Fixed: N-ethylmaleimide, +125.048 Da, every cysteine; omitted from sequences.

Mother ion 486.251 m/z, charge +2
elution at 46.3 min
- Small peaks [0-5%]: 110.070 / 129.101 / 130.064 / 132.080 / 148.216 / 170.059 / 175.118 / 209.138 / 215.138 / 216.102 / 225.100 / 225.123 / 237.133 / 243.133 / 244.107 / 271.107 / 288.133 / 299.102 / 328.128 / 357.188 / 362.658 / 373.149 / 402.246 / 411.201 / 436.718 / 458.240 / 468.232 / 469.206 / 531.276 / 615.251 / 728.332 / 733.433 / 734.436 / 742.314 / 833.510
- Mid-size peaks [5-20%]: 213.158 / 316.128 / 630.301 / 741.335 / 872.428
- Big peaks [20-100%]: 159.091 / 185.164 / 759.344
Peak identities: 175.118 [y1], 185.164 [a2], 213.158 [b2], 215.138 [internal-IE-28], 225.123 [internal-IE-18], 243.133 [internal-IE], 402.246 [y3], 436.718 [y6(2+)], 630.301 [y4], 741.335 [y5-18], 742.314 [y5-17], 759.344 [y5], 872.428 [y6]
Best match: VIECNLR
Reliability: 95%
Mods: only the fixed ones
Calculated mass: 970.4906 Da

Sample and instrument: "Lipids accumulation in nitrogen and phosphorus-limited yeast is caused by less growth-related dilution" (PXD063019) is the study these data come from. Organisms in this study: Yarrowia lipolytica and Rhodotorula toruloides. Experimental condition: strain: IFO0880; material: cells; method: label-free data-dependent acquisition, Orbitrap Fusion Lumos. Protein digestion was performed with trypsin. MS2 fragmentation method: HCD.